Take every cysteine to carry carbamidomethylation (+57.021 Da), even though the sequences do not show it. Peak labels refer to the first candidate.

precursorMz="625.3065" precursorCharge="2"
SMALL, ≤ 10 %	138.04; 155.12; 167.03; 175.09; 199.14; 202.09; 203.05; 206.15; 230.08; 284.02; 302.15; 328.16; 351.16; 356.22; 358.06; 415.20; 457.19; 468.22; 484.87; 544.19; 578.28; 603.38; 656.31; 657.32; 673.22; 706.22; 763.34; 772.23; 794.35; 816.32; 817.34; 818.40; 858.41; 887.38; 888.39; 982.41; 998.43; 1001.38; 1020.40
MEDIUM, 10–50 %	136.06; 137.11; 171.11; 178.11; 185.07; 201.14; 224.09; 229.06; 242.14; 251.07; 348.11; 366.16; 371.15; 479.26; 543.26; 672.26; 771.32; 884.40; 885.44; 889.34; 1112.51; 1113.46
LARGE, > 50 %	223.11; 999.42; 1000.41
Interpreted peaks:
- y1, 185.07
- y2, 242.14
- y3, 371.15
- y5, 543.26
- y6, 672.26
- y7, 771.32
- y8, 884.40
- y9, 999.42
- y10, 1112.51
- b2, 251.07
- b3, 366.16
- b4, 479.26
- b5, 578.28
- y1-H2O, 167.03
- y4-H2O, 468.22
- y9-NH3, 982.41
- b3-H2O, 348.11
- a2, 223.11
- y5 13C, 544.19
- y6 13C, 673.22
- y7 13C, 772.23
- y8 13C, 885.44
- y9 13C, 1000.41
- y10 13C, 1113.46
Best candidate: HIDLVEGDEGR[+10.0083]
Confidence in the match: 99%
Modifications: a heavy SILAC label on R11
Calculated monoisotopic mass: 1248.5974 Da
Error: +0.8 ppm
Cleavages seen: 9 of 10
Protein's organism: Homo sapiens

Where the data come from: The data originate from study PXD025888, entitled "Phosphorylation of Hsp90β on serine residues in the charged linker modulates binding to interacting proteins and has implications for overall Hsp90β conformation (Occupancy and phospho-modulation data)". Species: Homo sapiens. Analysis was carried out on Orbitrap Fusion. The fragment scans are low resolution (about ±0.5 m/z).